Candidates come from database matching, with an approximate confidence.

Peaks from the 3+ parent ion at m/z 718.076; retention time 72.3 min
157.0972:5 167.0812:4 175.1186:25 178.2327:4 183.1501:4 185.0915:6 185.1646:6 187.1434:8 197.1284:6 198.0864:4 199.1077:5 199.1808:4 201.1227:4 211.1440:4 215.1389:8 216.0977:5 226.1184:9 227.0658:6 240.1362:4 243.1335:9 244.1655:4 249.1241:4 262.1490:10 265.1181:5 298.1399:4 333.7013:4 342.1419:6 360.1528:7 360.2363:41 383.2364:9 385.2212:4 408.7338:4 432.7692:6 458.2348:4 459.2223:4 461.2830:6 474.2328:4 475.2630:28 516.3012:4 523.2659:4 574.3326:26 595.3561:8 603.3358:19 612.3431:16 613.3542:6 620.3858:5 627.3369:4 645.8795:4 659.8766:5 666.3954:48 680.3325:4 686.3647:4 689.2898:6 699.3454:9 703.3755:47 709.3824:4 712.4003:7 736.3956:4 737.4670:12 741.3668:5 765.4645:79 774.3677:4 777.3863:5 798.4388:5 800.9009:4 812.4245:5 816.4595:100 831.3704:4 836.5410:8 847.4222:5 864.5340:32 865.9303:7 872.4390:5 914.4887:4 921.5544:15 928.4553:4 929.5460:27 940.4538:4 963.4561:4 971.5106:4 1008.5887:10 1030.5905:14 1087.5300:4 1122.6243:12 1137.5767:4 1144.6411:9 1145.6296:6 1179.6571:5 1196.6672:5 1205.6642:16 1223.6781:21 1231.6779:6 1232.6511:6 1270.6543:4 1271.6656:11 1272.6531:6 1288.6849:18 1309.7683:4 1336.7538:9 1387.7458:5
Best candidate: DRLPLAVVGSNTIIEVN(deam)GKR (0.80); else something else (0.20)
Fragment ions: 175.1186 y1; 360.2363 y3; 475.2630 y4; 574.3326 y5; 703.3755 y6; 816.4595 y7; 408.7338 y7²⁺; 929.5460 y8; 1030.5905 y9; 1144.6411 y10; 1231.6779 y11; 1288.6849 y12; 1387.7458 y13; 385.2212 b3; 595.3561 b5; 666.3954 b6; 333.7013 b6²⁺; 765.4645 b7; 383.2364 b7²⁺; 864.5340 b8; 432.7692 b8²⁺; 921.5544 b9; 461.2830 b9²⁺; 1008.5887 b10; 1122.6243 b11; 1223.6781 b12; 612.3431 b12²⁺; 1336.7538 b13; 458.2348 y4-NH3; 1271.6656 y12-NH3; 1205.6642 b12-H2O; 603.3358 b12-H2O²⁺; 659.8766 b13-H2O²⁺; 737.4670 a7; 836.5410 a8; 712.4003 p-NH3³⁺; 157.0972 int VG; 183.1501 int LP-CO; 187.1434 int TI-CO; 197.1284 int TI-H2O; 198.0864 int NT-H2O; 211.1440 int LP; 215.1389 int TI; 216.0977 int NT; 243.1335 int IE; 360.1528 int GSNT

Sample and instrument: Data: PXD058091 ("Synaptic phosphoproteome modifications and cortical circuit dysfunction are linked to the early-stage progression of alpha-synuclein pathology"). Sampled organism(s): Mus musculus. Sample conditions: strain: C57; material: sensorimotor cortex homogenate; treatment: alpha-synuclein preformed fibrils; time: 3 months post-injection; extract: phosphopeptide enrichment (PolyMAC). Protease used: trypsin. The instrument was Orbitrap Fusion Lumos, and the fragmentation method was HCD.